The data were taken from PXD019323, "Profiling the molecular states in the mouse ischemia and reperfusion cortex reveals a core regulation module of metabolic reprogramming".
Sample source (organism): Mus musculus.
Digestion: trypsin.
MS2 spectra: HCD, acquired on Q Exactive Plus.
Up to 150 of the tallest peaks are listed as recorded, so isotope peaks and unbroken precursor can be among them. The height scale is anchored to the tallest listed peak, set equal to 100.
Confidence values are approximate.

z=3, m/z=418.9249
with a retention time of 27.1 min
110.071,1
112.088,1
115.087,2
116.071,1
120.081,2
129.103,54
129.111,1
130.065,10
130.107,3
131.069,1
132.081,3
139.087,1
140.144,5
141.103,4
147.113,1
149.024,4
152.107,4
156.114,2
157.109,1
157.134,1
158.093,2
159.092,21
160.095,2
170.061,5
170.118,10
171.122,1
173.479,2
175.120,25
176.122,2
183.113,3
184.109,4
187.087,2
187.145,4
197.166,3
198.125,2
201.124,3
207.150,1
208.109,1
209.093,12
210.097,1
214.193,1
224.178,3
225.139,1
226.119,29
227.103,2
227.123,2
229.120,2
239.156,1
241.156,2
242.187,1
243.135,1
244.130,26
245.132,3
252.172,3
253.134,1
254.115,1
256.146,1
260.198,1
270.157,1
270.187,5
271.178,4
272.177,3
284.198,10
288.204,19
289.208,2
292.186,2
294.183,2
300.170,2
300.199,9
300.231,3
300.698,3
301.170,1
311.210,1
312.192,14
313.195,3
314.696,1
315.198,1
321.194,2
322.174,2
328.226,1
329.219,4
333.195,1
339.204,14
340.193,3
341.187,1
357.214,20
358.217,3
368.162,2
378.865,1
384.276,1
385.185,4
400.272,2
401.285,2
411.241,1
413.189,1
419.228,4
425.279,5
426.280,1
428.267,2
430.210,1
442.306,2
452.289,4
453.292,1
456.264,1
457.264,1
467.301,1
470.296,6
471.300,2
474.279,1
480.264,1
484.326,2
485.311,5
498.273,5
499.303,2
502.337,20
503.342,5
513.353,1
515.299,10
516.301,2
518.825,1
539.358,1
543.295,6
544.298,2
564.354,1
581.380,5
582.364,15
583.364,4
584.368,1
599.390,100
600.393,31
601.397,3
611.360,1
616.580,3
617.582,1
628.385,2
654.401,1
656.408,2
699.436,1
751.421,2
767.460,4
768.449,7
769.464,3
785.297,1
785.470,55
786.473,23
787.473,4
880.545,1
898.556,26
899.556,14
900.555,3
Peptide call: IDKIWPK(+86.04)LR [tentative] or LDKIWPK(+86.04)LR [tentative]
The I/L forms fit the peaks equally well.
Interpreted peaks, assuming the first: 112.09 immonium R-NH3, 157.11 y1-H2O, 158.09 y1-NH3, 159.09 immonium W, 160.10 immonium W+i, 175.12 y1, 176.12 y1+i, 201.12 a2, 214.19 int KI-CO, 229.12 b2, 242.19 int KI, 244.13 int DK, 245.13 int DK+i, 271.18 y2-NH3, 272.18 int IW-CO, 284.20 int PK(+86.04)-CO, 288.20 y2, 289.21 y2+i, 300.17 int IW, 300.20 y4^2, 300.23 int K(+86.04)L-CO, 300.70 y4^2+i, 312.19 int PK(+86.04), 313.20 int PK(+86.04)+i, 328.23 int K(+86.04)L, 329.22 a3, 339.20 b3-H2O, 357.21 b3, 358.22 b3+i, 425.28 int PK(+86.04)L, 426.28 int PK(+86.04)L+i, 428.27 int KIW, 442.31 a4, 452.29 b4-H2O, 453.29 b4-H2O+i, 470.30 b4, 471.30 b4+i, 484.33 y3-H2O, 485.31 y3-NH3, 498.27 int WPK(+86.04), 502.34 y3, 503.34 y3+i, 543.30 int DKIW, 544.30 int DKIW+i, 581.38 y4-H2O, 582.36 y4-NH3, 583.36 y4-NH3+i, 584.37 y4-NH3+2i, 599.39 y4, 600.39 y4+i, 601.40 y4+2i, 611.36 int IWPK(+86.04), 768.45 y5-NH3, 785.47 y5, 786.47 y5+i, 787.47 y5+2i, 898.56 y6, 899.56 y6+i, 900.56 y6+2i